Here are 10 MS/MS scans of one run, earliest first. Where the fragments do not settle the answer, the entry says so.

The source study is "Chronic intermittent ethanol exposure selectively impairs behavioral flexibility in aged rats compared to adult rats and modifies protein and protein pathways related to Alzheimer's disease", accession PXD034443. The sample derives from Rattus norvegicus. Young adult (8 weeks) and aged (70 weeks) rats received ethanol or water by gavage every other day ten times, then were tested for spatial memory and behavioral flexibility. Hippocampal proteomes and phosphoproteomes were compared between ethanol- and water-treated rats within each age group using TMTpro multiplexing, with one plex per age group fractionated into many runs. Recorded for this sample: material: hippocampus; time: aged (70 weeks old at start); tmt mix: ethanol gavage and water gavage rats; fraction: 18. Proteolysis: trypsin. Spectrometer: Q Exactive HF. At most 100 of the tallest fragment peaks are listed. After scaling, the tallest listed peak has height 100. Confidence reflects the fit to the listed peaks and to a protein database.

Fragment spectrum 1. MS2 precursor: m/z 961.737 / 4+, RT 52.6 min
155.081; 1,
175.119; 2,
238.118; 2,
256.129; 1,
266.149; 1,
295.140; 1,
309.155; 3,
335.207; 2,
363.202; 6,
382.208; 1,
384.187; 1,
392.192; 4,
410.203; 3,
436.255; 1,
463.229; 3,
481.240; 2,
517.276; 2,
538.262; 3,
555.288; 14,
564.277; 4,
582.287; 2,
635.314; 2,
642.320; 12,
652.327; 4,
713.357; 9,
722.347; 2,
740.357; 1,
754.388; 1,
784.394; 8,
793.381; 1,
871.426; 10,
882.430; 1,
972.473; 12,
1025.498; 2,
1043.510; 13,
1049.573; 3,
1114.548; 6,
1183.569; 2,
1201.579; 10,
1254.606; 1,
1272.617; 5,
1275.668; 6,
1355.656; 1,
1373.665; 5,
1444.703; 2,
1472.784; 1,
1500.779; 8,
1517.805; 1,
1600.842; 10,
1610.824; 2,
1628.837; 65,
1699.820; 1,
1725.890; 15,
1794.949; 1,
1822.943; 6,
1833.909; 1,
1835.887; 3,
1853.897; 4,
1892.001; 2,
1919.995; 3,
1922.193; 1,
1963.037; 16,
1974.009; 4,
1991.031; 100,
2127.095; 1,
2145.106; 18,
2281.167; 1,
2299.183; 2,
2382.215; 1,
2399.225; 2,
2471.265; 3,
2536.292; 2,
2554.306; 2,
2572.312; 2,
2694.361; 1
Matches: no confident match

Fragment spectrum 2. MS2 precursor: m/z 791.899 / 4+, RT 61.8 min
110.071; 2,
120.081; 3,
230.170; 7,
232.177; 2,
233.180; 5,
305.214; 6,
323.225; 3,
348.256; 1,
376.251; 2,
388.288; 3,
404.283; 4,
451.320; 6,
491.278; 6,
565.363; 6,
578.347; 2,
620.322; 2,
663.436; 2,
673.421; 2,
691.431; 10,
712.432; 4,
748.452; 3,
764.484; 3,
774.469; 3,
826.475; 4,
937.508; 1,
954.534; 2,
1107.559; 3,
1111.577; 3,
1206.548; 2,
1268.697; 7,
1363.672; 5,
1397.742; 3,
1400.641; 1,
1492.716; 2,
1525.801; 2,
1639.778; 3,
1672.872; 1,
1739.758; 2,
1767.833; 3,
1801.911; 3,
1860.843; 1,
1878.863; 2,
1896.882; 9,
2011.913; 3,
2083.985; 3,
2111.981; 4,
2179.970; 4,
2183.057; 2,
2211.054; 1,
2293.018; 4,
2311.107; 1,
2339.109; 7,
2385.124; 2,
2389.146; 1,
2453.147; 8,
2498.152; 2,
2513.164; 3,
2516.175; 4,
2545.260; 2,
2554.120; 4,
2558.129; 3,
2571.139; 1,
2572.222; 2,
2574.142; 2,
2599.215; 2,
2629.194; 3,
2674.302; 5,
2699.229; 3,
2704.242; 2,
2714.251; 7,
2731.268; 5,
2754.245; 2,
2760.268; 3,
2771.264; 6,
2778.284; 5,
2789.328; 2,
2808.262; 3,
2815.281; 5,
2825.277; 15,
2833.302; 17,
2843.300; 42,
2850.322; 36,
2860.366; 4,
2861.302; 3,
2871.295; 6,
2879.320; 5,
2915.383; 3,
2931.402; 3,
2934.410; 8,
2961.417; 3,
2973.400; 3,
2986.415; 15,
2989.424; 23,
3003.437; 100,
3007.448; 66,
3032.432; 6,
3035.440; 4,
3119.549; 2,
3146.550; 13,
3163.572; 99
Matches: unknown

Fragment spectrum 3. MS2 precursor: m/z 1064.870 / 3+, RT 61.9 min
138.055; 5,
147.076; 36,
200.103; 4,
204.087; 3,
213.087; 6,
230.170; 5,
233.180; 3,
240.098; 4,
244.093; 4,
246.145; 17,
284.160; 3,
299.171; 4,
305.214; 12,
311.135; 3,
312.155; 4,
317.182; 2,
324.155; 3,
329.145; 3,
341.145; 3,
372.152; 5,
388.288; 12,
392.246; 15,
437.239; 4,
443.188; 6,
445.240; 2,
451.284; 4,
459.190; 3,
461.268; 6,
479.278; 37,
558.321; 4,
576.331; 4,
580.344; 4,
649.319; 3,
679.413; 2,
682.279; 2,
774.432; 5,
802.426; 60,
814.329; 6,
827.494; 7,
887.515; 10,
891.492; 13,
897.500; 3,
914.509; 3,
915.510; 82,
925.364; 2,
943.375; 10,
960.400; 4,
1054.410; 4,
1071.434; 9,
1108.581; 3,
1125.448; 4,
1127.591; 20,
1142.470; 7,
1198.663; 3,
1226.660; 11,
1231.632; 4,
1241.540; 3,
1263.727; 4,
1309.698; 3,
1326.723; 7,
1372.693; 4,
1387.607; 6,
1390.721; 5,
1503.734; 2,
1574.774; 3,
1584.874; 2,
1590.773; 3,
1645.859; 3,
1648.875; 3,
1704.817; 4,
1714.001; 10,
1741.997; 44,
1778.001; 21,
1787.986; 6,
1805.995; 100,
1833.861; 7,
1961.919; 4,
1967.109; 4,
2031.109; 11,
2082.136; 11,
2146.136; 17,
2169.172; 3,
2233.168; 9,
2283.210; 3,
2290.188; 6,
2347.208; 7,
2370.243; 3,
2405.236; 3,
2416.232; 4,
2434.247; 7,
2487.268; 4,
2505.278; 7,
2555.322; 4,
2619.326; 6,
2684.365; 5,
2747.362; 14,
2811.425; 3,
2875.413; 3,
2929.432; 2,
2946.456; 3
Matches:
1. (+304.21)-SSPPELPDVM(+15.99)K(+304.21)PQDSGGSANEQAVQ	confident, 99%
Fragment assignments:
- 147.076: y1
- 200.103: internal-QA
- 213.087: internal-PD
- 244.093: internal-QD
- 246.145: y2
- 299.171: y3-H2O
- 305.214: tag ion
- 311.135: internal-EQA-H2O
- 312.155: internal-PDV
- 317.182: y3
- 324.155: internal-PPE
- 329.145: internal-EQA
- 341.145: internal-PQD
- 372.152: internal-NEQ
- 392.246: b1
- 437.239: internal-PPEL
- 443.188: internal-ANEQ
- 445.240: y4
- 451.284: a2
- 459.190: internal-PDVM(+15.99)
- 461.268: b2-H2O
- 479.278: b2
- 558.321: b3-H2O
- 576.331: b3
- 580.344: internal-M(+15.99)K(+304.21)
- 649.319: internal-PPELPD
- 679.413: internal-VM(+15.99)K(+304.21)
- 774.432: a5
- 802.426: b5
- 887.515: a6
- 891.492: internal-PDVM(+15.99)K(+304.21)
- 897.500: b6-H2O
- 915.510: b6
- 1108.581: b15-NH3(2+)
- 1127.591: b8
- 1198.663: a9
- 1226.660: b9
- 1309.698: b10-CH4SO
- 1387.607: y14
- 1741.997: b11-CH4SO
- 1778.001: a11
- 1787.986: b11-H2O
- 1805.995: b11
- 1967.109: b13-CH4SO
- 2031.109: b13
- 2082.136: b14-CH4SO
- 2146.136: b14
- 2169.172: b15-CH4SO
- 2233.168: b15
- 2283.210: b17-CH4SO
- 2290.188: b16
- 2347.208: b17
- 2370.243: b18-CH4SO
- 2416.232: b18-H2O
- 2434.247: b18
- 2487.268: b19-H2O
- 2505.278: b19
- 2555.322: b20-CH4SO
- 2619.326: b20
- 2684.365: b21-CH4SO
- 2929.432: b23-H2O

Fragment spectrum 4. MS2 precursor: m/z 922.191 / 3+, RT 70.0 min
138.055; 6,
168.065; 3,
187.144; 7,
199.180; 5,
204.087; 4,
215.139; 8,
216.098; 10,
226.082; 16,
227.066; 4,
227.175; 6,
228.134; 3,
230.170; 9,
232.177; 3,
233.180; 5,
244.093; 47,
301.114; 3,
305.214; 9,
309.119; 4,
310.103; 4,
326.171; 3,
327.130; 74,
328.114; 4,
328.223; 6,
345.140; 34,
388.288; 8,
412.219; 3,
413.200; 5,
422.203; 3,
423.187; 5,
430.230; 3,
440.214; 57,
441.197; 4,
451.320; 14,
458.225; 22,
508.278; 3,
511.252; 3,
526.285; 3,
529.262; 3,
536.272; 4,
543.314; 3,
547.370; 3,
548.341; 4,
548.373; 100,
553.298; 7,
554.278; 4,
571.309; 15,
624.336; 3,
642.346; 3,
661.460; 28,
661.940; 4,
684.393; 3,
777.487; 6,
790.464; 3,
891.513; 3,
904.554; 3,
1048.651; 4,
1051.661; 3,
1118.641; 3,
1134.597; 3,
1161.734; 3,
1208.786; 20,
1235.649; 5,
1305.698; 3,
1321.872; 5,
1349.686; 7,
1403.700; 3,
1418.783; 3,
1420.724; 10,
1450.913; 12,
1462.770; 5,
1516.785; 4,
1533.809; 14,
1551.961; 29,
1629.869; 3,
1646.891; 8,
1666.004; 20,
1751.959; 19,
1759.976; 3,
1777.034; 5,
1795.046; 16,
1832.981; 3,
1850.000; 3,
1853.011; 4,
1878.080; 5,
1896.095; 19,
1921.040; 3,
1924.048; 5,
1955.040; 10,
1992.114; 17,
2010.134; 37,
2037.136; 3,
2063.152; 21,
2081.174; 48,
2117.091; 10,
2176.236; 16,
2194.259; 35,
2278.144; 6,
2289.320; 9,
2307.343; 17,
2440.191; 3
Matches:
1. NETIILANTENTELK(+304.21)DLPK(+304.21)	confident, 99%
Fragment assignments:
- 187.144: internal-TI-CO
- 199.180: internal-II-CO
- 215.139: internal-TI
- 216.098: a2
- 226.082: b2-H2O
- 227.066: b2-NH3
- 227.175: internal-II
- 244.093: b2
- 305.214: tag ion
- 326.171: internal-DLP
- 327.130: b3-H2O
- 328.114: b3-NH3
- 328.223: internal-TII
- 345.140: b3
- 430.230: a4
- 440.214: b4-H2O
- 441.197: b4-NH3
- 451.320: y1
- 458.225: b4
- 543.314: a5
- 548.373: y2
- 553.298: b5-H2O
- 554.278: b5-NH3
- 571.309: b5
- 661.460: y3
- 684.393: b6
- 790.464: internal-ELK(+304.21)D
- 1208.786: y5
- 1321.872: y6
- 1450.913: y7
- 1551.961: y8
- 1666.004: y9
- 1777.034: y10-H2O
- 1795.046: y10
- 1878.080: y11-H2O
- 1896.095: y11
- 1992.114: y12-H2O
- 2010.134: y12
- 2063.152: y13-H2O
- 2081.174: y13
- 2176.236: y14-H2O
- 2194.259: y14
- 2289.320: y15-H2O
- 2307.343: y15

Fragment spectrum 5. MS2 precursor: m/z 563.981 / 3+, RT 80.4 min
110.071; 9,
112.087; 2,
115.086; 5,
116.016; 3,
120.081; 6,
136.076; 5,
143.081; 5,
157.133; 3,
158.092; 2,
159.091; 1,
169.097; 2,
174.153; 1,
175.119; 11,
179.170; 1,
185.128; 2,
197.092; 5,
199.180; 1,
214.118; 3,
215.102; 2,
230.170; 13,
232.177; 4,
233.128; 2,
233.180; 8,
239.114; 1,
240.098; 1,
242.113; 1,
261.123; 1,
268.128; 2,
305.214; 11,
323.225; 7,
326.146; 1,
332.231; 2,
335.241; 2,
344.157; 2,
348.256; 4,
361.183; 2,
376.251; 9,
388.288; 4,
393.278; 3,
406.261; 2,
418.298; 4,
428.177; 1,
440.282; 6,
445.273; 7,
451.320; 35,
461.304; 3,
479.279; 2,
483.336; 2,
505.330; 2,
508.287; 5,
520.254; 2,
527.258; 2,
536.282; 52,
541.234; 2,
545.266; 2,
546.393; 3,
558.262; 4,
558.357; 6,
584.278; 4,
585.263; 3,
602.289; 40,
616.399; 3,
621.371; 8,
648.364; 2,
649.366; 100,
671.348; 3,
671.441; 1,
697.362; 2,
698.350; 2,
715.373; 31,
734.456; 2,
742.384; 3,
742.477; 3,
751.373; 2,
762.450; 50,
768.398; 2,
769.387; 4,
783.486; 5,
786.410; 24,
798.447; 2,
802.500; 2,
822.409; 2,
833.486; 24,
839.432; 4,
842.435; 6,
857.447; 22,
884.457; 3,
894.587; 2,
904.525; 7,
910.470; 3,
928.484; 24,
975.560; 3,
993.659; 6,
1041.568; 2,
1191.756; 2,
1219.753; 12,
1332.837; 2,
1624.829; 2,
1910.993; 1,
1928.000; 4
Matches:
1. (+304.21)-AC(+57.02)LLAAALGTT(-18.01)GER	tentative, 45%
2. (+304.21)-AC(+57.02)LLAAALGT(-18.01)TGER	tentative, 45%
Fragment assignments (first sequence):
- 112.087: immonium R-NH3
- 115.086: internal-AA-CO
- 143.081: internal-AA
- 157.133: internal-LA-CO
- 158.092: y1-NH3
- 175.119: y1
- 185.128: internal-LA
- 214.118: internal-AAA
- 242.113: internal-GTT(-18.01)
- 305.214: tag ion
- 344.157: y3-NH3
- 348.256: a1
- 361.183: y3
- 376.251: b1
- 508.287: a2
- 527.258: y5-H2O
- 536.282: b2
- 545.266: y5
- 584.278: y6-H2O
- 585.263: y6-NH3
- 602.289: y6
- 621.371: a3
- 649.366: b3
- 697.362: y7-H2O
- 698.350: y7-NH3
- 715.373: y7
- 734.456: a4
- 762.450: b4
- 768.398: y8-H2O
- 769.387: y8-NH3
- 786.410: y8
- 833.486: b5
- 839.432: y9-H2O
- 857.447: y9
- 904.525: b6
- 910.470: y10-H2O
- 928.484: y10
- 975.560: b7
- 1041.568: y11

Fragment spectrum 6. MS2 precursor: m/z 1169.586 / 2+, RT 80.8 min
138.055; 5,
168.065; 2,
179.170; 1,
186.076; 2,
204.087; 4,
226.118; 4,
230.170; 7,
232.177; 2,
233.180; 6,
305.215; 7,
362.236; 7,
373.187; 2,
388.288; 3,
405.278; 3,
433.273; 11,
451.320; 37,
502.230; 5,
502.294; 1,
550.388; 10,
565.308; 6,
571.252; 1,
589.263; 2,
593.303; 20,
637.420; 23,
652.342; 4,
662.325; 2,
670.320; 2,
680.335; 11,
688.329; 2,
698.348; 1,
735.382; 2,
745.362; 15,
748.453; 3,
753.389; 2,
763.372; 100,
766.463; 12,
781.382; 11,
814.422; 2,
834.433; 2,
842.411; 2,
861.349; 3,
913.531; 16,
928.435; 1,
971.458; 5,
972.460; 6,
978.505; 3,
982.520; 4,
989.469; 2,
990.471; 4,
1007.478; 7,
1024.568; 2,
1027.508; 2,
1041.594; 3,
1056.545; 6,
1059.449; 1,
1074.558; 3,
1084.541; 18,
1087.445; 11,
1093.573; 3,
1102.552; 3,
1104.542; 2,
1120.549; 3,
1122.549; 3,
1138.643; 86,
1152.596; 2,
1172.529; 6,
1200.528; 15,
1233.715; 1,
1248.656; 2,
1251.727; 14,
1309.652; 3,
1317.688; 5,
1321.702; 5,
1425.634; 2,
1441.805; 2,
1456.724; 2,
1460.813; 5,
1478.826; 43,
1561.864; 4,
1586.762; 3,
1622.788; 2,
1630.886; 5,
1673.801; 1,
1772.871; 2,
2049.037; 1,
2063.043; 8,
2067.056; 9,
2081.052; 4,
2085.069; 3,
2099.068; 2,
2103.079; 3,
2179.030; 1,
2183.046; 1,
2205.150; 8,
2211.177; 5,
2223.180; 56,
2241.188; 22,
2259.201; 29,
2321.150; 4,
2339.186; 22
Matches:
1. (+304.21)-GAC(+57.02)ST(+79.97)PELPQFESVK(+304.21)	fairly confident, 95%
Fragment assignments:
- 226.118: internal-PQ
- 305.215: tag ion
- 362.236: b1
- 373.187: internal-PQF
- 405.278: a2
- 433.273: b2
- 451.320: y1
- 502.230: internal-PQFE
- 550.388: y2
- 565.308: a3
- 589.263: internal-PQFES
- 593.303: b3
- 637.420: y3
- 652.342: a4
- 662.325: b4-H2O
- 680.335: b4
- 688.329: internal-PQFESV
- 748.453: y4-H2O
- 763.372: b5-H3PO4
- 766.463: y4
- 861.349: b5
- 913.531: y5
- 989.469: b7-H3PO4
- 1024.568: y6-NH3
- 1041.594: y6
- 1059.449: a7
- 1087.445: b7
- 1102.552: b8-H3PO4
- 1138.643: y7
- 1172.529: a8
- 1200.528: b8
- 1233.715: y8-H2O
- 1251.727: y8
- 1425.634: b10

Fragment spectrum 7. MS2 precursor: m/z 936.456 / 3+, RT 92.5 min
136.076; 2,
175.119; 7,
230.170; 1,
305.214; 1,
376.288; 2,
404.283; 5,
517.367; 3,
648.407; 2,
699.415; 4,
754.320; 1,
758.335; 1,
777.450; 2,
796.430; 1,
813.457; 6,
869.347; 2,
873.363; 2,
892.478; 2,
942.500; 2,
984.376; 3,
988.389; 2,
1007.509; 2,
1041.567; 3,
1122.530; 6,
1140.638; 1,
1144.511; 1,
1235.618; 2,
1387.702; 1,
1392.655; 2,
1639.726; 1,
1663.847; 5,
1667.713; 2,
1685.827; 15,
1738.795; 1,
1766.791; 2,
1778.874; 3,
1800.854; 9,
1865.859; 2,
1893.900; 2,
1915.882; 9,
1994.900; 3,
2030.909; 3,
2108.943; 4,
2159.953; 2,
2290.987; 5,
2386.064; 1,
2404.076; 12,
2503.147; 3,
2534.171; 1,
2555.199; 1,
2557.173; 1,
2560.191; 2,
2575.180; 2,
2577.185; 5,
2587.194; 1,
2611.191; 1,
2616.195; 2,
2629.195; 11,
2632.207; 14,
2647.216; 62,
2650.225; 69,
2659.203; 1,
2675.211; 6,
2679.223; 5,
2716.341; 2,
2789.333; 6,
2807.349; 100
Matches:
1. (+304.21)-VLMEDDDLYSC(+57.02)VVENPISQVR and a sodium ion in place of a proton (+21.982 Da), position not fixed by the fragments	fairly confident, 90%
Fragment assignments:
- 136.076: immonium Y
- 175.119: y1
- 305.214: tag ion
- 376.288: a1
- 404.283: b1
- 517.367: b2
- 648.407: b3
- 699.415: y6
- 777.450: b4
- 796.430: y7-NH3
- 813.457: y7
- 892.478: b5
- 942.500: y8
- 1007.509: b6
- 1041.567: y9
- 1140.638: y10
- 1144.511: b7
- 1387.702: y12
- 1639.726: a11
- 1663.847: y14
- 1667.713: b11
- 1738.795: a12
- 1766.791: b12
- 1800.854: y15
- 1865.859: b13
- 1915.882: y16
- 1994.900: b14
- 2030.909: y17
- 2108.943: b15
- 2159.953: y18
- 2290.987: y19
- 2386.064: y20-H2O
- 2404.076: y20
- 2534.171: b19
- 2616.195: b20-NH3
- 2807.349: precursor

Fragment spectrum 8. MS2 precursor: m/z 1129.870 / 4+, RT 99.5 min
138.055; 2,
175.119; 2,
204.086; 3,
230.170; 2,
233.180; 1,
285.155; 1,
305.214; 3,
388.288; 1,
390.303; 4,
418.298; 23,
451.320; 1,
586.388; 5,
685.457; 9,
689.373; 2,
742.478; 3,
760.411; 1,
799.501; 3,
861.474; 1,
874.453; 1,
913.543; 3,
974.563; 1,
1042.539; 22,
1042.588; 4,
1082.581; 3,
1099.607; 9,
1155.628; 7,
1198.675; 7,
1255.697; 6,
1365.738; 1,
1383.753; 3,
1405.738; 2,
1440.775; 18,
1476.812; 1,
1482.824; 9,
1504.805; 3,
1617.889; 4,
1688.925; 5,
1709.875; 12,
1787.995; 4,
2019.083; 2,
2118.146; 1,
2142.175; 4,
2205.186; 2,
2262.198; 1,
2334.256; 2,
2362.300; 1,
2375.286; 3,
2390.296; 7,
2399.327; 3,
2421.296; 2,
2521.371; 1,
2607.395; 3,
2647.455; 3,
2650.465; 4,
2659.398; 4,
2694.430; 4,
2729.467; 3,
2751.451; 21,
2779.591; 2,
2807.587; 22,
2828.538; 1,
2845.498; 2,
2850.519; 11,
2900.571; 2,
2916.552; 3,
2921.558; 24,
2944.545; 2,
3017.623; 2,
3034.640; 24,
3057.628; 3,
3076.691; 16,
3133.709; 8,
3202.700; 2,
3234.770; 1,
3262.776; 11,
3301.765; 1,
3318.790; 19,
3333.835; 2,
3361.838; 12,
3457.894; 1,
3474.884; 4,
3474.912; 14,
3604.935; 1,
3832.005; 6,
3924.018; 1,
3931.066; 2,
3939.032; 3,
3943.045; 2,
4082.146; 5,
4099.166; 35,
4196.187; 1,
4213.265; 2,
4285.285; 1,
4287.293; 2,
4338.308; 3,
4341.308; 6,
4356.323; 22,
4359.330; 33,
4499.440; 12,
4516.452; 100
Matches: no peptide assigned

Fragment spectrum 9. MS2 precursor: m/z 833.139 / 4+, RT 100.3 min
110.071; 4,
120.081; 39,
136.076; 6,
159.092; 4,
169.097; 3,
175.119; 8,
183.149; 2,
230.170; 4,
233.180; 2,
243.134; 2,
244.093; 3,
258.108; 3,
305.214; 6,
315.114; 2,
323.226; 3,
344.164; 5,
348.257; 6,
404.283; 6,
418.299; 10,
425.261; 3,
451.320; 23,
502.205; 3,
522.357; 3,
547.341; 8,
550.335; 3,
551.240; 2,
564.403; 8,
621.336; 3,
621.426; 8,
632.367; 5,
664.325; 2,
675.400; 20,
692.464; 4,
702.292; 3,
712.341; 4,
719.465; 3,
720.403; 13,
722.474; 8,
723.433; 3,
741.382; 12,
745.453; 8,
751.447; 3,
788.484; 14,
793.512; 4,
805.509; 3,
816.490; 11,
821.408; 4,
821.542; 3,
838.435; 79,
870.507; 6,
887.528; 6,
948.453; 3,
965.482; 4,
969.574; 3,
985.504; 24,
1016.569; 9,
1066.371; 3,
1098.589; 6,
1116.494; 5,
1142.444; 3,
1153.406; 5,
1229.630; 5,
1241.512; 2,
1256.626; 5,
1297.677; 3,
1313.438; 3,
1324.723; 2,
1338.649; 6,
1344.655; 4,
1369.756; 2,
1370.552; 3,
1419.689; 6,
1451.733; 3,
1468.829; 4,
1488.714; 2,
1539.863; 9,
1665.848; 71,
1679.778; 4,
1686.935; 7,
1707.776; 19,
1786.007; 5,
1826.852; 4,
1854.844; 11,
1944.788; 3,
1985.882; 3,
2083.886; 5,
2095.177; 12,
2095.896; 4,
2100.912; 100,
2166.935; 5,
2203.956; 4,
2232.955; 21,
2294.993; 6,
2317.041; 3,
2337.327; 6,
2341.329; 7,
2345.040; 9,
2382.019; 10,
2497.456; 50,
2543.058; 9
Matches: unassigned

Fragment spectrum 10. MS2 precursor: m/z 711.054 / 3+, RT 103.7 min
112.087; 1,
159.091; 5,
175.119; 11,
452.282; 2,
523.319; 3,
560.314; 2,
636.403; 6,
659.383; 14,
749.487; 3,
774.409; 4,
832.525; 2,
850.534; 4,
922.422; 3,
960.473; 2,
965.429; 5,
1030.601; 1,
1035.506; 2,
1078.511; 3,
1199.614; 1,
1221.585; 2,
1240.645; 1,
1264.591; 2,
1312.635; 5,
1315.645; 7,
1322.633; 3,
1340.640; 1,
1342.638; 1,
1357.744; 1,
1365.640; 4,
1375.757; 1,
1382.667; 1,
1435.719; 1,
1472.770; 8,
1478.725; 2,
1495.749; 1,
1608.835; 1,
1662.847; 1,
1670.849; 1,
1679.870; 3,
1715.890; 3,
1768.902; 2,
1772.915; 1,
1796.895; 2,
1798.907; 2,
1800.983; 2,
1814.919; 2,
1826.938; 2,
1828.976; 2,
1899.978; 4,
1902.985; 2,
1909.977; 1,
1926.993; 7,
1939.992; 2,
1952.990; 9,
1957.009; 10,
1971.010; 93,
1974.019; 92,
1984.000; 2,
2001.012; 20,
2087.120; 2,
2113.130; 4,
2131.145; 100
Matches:
1. (+304.21)-FALITWIGEDVSGLQR, carrying a sodium ion in place of a proton (+21.982 Da) at an undetermined site	fairly confident, 90%
Fragment assignments:
- 112.087: immonium R-NH3
- 159.091: immonium W
- 175.119: y1
- 452.282: b1
- 523.319: b2
- 560.314: y5
- 636.403: b3
- 659.383: y6
- 749.487: b4
- 774.409: y7
- 832.525: b5-H2O
- 850.534: b5
- 965.429: y9-NH3
- 1078.511: y10-NH3
- 1264.591: y11-NH3
- 1357.744: b9
- 1365.640: y12-NH3
- 1382.667: y12
- 1472.770: b10
- 1478.725: y13-NH3
- 1495.749: y13
- 1608.835: y14
- 1662.847: y15-NH3
- 1679.870: y15
- 1715.890: b13
- 1800.983: a14
- 1828.976: b14
- 1939.992: b15-NH3
- 2131.145: precursor